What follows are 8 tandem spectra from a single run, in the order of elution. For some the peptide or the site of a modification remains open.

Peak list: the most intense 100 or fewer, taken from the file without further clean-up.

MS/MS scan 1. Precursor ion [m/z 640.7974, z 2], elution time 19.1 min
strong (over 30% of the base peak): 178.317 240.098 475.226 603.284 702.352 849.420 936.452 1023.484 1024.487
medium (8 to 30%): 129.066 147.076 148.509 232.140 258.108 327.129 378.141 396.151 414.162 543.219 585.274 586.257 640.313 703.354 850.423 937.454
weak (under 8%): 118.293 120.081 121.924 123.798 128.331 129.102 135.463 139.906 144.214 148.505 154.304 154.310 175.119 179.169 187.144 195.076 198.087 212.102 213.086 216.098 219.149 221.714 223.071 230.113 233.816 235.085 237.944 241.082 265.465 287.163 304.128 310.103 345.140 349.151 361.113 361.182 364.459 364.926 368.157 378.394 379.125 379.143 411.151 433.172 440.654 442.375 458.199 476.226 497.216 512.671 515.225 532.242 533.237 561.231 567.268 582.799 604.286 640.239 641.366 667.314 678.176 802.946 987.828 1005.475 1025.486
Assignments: 120.08 = immonium F | 175.12 = y1 | 198.09 = int(QS-18) | 216.10 = int(QS) | 230.11 = a2 | 232.14 = y2 | 240.10 = b2-18 | 241.08 = b2-17 | 258.11 = b2 | 327.13 = b3-18 | 345.14 = b3 | 361.18 = y3 | 414.16 = b4-18 | 458.20 = y4-17 | 475.23 = y4 | 476.23 = y4 isotope | 561.23 = b5-18 | 567.27 = y10-18(2+) | 585.27 = y5-18 | 586.26 = y5-17 | 603.28 = y5 | 604.29 = y5 isotope | 702.35 = y6 | 703.35 = y6 isotope | 849.42 = y7 | 850.42 = y7 isotope | 936.45 = y8 | 937.45 = y8 isotope | 1005.48 = y9-18 | 1023.48 = y9 | 1024.49 = y9 isotope | 1025.49 = y9 2nd isotope
Peptide: EQSSFVQNEGR
Reliability: 99%
Other contenders: n/a
Calculated mass: 1279.5793 Da
Error: +0.7 ppm
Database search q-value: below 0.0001

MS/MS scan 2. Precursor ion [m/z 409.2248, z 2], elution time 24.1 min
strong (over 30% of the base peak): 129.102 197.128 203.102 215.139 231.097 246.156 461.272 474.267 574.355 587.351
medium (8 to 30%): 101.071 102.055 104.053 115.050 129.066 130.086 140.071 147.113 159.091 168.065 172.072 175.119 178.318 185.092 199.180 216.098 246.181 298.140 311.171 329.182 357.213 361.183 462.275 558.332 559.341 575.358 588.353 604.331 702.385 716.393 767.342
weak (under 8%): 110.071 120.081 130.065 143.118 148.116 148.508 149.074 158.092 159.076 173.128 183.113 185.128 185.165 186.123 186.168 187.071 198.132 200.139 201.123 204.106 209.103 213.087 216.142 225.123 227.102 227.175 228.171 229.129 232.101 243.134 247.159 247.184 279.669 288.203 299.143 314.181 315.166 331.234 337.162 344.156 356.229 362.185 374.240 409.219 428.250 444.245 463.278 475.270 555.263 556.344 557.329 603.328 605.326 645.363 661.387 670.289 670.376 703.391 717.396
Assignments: 102.06 = immonium E | 158.09 = y1-17 | 175.12 = y1 | 203.10 = a2 | 204.11 = a2 isotope | 213.09 = b2-18 | 229.13 = y2-17 | 231.10 = b2 | 232.10 = b2 isotope | 246.16 = y2 | 247.16 = y2 isotope | 344.16 = y3-17 | 361.18 = y3 | 362.19 = y3 isotope | 474.27 = y4 | 475.27 = y4 isotope | 587.35 = y5 | 588.35 = y5 isotope | 716.39 = y6 | 717.40 = y6 isotope
Peptide: TEILDAR
Reliability: 99%
Other contenders: n/a
Calculated mass: 816.4341 Da
Error: +1.1 ppm
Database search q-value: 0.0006

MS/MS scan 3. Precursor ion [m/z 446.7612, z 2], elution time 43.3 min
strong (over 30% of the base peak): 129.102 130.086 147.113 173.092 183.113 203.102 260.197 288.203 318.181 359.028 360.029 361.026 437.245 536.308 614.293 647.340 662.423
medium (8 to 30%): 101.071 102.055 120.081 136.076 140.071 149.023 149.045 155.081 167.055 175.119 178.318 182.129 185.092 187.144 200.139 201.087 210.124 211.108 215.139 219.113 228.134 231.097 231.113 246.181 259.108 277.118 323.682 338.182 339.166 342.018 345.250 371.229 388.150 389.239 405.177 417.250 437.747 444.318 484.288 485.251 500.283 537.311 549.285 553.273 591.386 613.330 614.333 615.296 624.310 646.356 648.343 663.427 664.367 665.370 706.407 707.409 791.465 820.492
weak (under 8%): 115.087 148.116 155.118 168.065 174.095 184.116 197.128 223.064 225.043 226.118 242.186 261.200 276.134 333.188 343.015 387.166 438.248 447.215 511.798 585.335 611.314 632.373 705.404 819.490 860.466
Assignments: 102.06 = immonium E | 120.08 = immonium F | 129.10 = y1-18 | 130.09 = y1-17 | 147.11 = y1 | 148.12 = y1 isotope | 203.10 = a2 | 231.10 = b2 | 246.18 = y2 | 345.25 = y3 | 444.32 = y4 | 591.39 = y5 | 647.34 = b6 | 648.34 = b6 isotope | 662.42 = y6 | 663.43 = y6 isotope | 791.47 = y7
Peptide: TEAFVVVK
Reliability: 99%
Other contenders: n/a
Calculated mass: 891.5066 Da
Error: +1.4 ppm
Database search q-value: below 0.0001
Likely also present: KC(+57.02)LFPAAGYGTR [z=3] - 175.12 = y1 | 333.19 = y3 | 549.29 = b4 | 553.27 = y5 | 624.31 = y6

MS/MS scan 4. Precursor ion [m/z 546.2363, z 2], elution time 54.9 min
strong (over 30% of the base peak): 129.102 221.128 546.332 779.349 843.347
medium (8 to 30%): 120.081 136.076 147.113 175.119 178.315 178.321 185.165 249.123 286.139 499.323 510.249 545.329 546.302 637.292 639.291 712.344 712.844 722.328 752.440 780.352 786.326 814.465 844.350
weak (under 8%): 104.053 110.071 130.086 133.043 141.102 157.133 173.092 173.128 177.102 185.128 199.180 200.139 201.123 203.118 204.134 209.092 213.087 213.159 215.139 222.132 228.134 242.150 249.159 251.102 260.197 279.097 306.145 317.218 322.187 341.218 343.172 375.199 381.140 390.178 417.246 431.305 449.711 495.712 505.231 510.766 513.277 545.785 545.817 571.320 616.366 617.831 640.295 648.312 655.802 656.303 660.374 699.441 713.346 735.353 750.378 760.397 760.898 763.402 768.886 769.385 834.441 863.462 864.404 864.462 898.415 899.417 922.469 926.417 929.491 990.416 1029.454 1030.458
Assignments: 104.05 = immonium M | 120.08 = immonium F | 175.12 = y1 | 221.13 = a2 | 222.13 = a2 isotope | 249.12 = b2 | 306.15 = b3 | 322.19 = y2 | 495.71 = y8(2+) | 510.25 = y4 | 639.29 = y5 | 640.30 = y5 isotope | 722.33 = y6-64 | 779.35 = y7-64 | 780.35 = y7-64 isotope | 786.33 = y6 | 843.35 = y7 | 844.35 = y7 isotope | 926.42 = y8-64 | 990.42 = y8
Peptide: TFGM(+15.99)EGMFR
Reliability: 99%
Other contenders: n/a
Calculated mass: 1090.4576 Da
Error: +0.4 ppm
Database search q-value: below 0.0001

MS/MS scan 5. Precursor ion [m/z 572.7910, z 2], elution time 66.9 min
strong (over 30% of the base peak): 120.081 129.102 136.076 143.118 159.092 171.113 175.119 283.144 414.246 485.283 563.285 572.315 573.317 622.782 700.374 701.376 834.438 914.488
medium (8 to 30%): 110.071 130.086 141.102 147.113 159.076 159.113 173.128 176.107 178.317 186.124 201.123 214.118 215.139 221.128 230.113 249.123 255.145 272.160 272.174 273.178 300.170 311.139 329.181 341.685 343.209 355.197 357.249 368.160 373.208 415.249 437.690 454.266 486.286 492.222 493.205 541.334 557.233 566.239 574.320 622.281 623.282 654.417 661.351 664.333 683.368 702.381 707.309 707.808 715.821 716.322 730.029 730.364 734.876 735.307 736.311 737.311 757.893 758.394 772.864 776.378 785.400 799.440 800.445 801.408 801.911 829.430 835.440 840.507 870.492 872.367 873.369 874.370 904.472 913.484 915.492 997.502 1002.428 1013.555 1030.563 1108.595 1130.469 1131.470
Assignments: 120.08 = immonium F | 129.10 = y1-18 | 130.09 = y1-17 | 136.08 = immonium Y | 147.11 = y1 | 283.14 = a2 | 311.14 = b2 | 368.16 = b3 | 563.29 = y5 | 664.33 = y6 | 834.44 = y8 | 835.44 = y8 isotope | 997.50 = y9
Peptide: FYGLTPTSMK
Reliability: 99%
Other contenders: n/a
Calculated mass: 1143.5634 Da
Error: +3.5 ppm
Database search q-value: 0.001
Likely also present: TGITVTQVNVQSAAAPR [z=3] - 159.08 = b2 | 175.12 = y1 | 272.16 = b3 | 343.21 = y3 | 373.21 = b4 | 414.25 = y4 | 485.28 = y5 | 572.32 = y6 | 700.37 = y7 | 799.44 = y8 | 800.45 = b8 | 913.48 = y9 | 914.49 = b9 | 1013.56 = b10

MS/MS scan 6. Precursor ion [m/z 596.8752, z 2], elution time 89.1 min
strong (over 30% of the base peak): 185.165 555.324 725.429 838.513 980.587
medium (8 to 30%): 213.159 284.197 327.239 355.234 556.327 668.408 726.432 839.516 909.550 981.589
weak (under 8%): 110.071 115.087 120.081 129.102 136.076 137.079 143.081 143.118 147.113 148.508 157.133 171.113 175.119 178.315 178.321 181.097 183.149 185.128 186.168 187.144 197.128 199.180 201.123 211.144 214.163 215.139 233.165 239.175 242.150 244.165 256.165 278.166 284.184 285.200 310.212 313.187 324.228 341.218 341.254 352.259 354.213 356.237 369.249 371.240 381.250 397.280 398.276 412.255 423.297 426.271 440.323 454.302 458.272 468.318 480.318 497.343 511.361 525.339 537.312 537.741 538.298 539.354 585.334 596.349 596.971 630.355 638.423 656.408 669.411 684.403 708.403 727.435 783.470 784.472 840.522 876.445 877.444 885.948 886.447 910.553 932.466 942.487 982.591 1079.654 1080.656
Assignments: 115.09 = int(AA-28) | 143.08 = int(AA) | 143.12 = int(VA-28) | 157.13 = int(AI-28) | 171.11 = int(VA) | 175.12 = y1 | 183.15 = int(LP-28) | 185.13 = int(AI) | 185.17 = a2 | 186.17 = a2 isotope | 197.13 = int(PV) | 211.14 = int(LP) | 213.16 = b2 | 214.16 = b2 isotope | 242.15 = int(VAA) | 256.17 = int(AAI) | 284.20 = b3 | 285.20 = b3 isotope | 313.19 = int(AAIG) | 327.24 = a4 | 354.21 = y3-17 | 355.23 = b4 | 356.24 = b4 isotope | 371.24 = y3 | 381.25 = int(IGLP) | 440.32 = a5 | 458.27 = y4 | 468.32 = b5 | 497.34 = a6 | 525.34 = b6 | 537.31 = y5-18 | 538.30 = y5-17 | 555.32 = y5 | 556.33 = y5 isotope | 638.42 = b7 | 668.41 = y6 | 669.41 = y6 isotope | 708.40 = y7-17 | 725.43 = y7 | 726.43 = y7 isotope | 727.44 = y7 2nd isotope | 838.51 = y8 | 839.52 = y8 isotope | 840.52 = y8 2nd isotope | 909.55 = y9 | 910.55 = y9 isotope | 980.59 = y10 | 981.59 = y10 isotope | 982.59 = y10 2nd isotope | 1079.65 = y11 | 1080.66 = y11 isotope
Peptide: LVAAIGLPSPVR
Reliability: 75%
Other contenders: LVAALGLPSPVR, probability 25%

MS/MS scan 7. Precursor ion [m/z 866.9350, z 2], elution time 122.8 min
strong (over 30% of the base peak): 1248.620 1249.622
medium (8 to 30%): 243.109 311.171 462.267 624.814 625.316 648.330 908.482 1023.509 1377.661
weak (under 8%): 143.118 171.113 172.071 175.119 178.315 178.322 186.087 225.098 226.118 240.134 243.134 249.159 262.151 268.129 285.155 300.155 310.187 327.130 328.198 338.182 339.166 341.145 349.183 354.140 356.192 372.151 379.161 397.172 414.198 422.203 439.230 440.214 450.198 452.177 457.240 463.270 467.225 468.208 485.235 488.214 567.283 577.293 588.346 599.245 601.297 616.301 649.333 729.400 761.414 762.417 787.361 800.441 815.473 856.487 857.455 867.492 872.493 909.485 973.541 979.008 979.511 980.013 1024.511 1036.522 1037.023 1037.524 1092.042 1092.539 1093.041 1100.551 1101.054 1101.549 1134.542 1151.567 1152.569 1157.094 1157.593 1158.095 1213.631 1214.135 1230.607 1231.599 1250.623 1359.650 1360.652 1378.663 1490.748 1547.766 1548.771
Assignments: 143.12 = int(GL-28) | 171.11 = int(GL) | 172.07 = int(NG) | 175.12 = y1 | 186.09 = b2 | 225.10 = b3-18 | 226.12 = int(PQ) | 243.11 = b3 | 243.13 = int(LE) | 262.15 = y2 | 285.16 = int(NGL) | 300.16 = int(GLE) | 328.20 = a4 | 338.18 = b4-18 | 339.17 = b4-17 | 341.15 = int(PQD) | 349.18 = y3 | 356.19 = b4 | 414.20 = int(NGLE) | 457.24 = a5 | 462.27 = y4 | 463.27 = y4 isotope | 467.23 = b5-18 | 468.21 = b5-17 | 485.24 = b5 | 488.21 = int(PQDF) | 567.28 = y10-18(2+) | 577.29 = y5 | 601.30 = int(PQDFI) | 616.30 = y11-17(2+) | 624.81 = y11(2+) | 625.32 = y11(2+) isotope | 648.33 = y6 | 649.33 = y6 isotope | 761.41 = y7 | 762.42 = y7 isotope | 908.48 = y8 | 909.49 = y8 isotope | 1023.51 = y9 | 1024.51 = y9 isotope | 1134.54 = y10-17 | 1151.57 = y10 | 1152.57 = y10 isotope | 1230.61 = y11-18 | 1231.60 = y11-17 | 1248.62 = y11 | 1249.62 = y11 isotope | 1250.62 = y11 2nd isotope | 1359.65 = y12-18 | 1360.65 = y12-18 isotope | 1377.66 = y12 | 1378.66 = y12 isotope | 1490.75 = y13 | 1547.77 = y14 | 1548.77 = y14 isotope
Peptide: ANGLEPQDFIADISSR
Reliability: 90%
Other contenders: n/a
Calculated mass: 1731.8428 Da
Error: +7.3 ppm
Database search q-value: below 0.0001

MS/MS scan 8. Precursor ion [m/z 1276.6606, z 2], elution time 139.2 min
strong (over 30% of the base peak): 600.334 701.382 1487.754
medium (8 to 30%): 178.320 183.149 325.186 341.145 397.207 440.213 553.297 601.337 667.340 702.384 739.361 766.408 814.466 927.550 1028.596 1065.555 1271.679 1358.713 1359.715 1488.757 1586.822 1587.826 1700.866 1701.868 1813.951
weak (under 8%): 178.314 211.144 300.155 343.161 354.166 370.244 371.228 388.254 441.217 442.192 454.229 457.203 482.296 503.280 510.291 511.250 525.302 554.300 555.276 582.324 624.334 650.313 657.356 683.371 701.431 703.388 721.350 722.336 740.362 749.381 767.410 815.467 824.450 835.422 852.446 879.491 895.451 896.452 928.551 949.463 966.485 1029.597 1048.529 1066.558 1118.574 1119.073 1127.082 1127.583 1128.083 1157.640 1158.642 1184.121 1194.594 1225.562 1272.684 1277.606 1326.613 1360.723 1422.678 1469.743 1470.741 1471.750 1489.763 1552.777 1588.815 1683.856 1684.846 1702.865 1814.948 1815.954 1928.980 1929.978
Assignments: 183.15 = int(LP-28) | 211.14 = int(LP) | 300.16 = b3 | 325.19 = int(PIN) | 341.15 = int(PDQ) | 343.16 = int(IND) | 370.24 = y3-18 | 371.23 = y3-17 | 388.25 = y3 | 397.21 = b4 | 440.21 = int(PIND) | 441.22 = int(PIND) isotope | 442.19 = int(TPDQ) | 454.23 = int(PDQL) | 457.20 = int(NDLN) | 482.30 = a5 | 503.28 = y4 | 510.29 = b5 | 553.30 = int(PINDL) | 554.30 = int(PINDL) isotope | 582.32 = y5-18 | 600.33 = y5 | 601.34 = y5 isotope | 624.33 = b6 | 667.34 = int(PINDLN) | 683.37 = y6-18 | 701.38 = y6 | 702.38 = y6 isotope | 703.39 = y6 2nd isotope | 721.35 = b7-18 | 722.34 = b7-17 | 739.36 = b7 | 740.36 = b7 isotope | 814.47 = y7 | 815.47 = y7 isotope | 824.45 = a8 | 835.42 = b8-17 | 852.45 = b8 | 927.55 = y8 | 928.55 = y8 isotope | 949.46 = b9-17 | 966.49 = b9 | 1028.60 = y9 | 1029.60 = y9 isotope | 1048.53 = b10-17 | 1065.56 = b10 | 1066.56 = b10 isotope | 1118.57 = y20-17(2+) | 1119.07 = y20-17(2+) isotope | 1127.08 = y20(2+) | 1127.58 = y20(2+) isotope | 1128.08 = y20(2+) 2nd isotope | 1157.64 = y10 | 1158.64 = y10 isotope | 1194.59 = b11 | 1271.68 = y11 | 1272.68 = y11 isotope | 1358.71 = y12 | 1359.72 = y12 isotope | 1360.72 = y12 2nd isotope | 1469.74 = y13-18 | 1470.74 = y13-18 isotope | 1471.75 = y13-18 2nd isotope | 1487.75 = y13 | 1488.76 = y13 isotope | 1489.76 = y13 2nd isotope | 1586.82 = y14 | 1587.83 = y14 isotope | 1700.87 = y15 | 1701.87 = y15 isotope | 1702.87 = y15 2nd isotope | 1813.95 = y16 | 1814.95 = y16 isotope | 1815.95 = y16 2nd isotope | 1928.98 = y17 | 1929.98 = y17 isotope
Peptide: ADLPINDLNVESNETLITPDQLK
Reliability: 99%
Other contenders: n/a
Calculated mass: 2551.3017 Da
Error: +1.9 ppm
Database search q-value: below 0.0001

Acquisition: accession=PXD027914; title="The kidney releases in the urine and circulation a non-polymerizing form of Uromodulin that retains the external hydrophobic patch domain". Conditions of this sample: organism: Homo sapiens; method: Orbitrap Fusion Lumos, trypsin digest, EThcD. Proteolytic enzyme: trypsin. Precursor fragmentation: HCD.